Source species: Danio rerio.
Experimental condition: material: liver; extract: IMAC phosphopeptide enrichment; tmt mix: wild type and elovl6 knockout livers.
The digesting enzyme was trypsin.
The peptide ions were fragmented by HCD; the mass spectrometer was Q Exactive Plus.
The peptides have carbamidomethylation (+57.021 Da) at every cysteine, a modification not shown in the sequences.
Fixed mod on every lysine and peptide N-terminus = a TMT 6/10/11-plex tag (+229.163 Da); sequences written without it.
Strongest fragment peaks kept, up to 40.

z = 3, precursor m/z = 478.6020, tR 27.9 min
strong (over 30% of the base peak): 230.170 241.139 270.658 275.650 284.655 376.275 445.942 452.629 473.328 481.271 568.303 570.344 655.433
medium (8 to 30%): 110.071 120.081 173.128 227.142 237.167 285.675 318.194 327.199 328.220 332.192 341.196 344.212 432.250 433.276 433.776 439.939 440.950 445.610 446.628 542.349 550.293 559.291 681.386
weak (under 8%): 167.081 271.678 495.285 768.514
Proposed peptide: NHSLLS[Phospho]PK
Est. probability: 99%
Modified residues: phosphorylation on S6; Theoretical neutral mass: 1432.7845 Da; Bonds covered: 6 of 7; Species: Danio rerio
Marked peaks: H immonium (110.071), tag ion (230.170), y2²⁺ (237.167), b2²⁺ (241.139), y3-H3PO4²⁺ (271.678), b3-H2O²⁺ (275.650), b3²⁺ (284.655), y4-H3PO4²⁺ (328.220), b4-H2O²⁺ (332.192), b4²⁺ (341.196), b1 (344.212), y1 (376.275), b6-H3PO4²⁺ (432.250), p-H3PO4³⁺ (445.942), y2 (473.328), b2 (481.271), y3-H3PO4 (542.349), b3-H2O (550.293), b3 (568.303), y4-H3PO4 (655.433), b4 (681.386), y5-H3PO4 (768.514)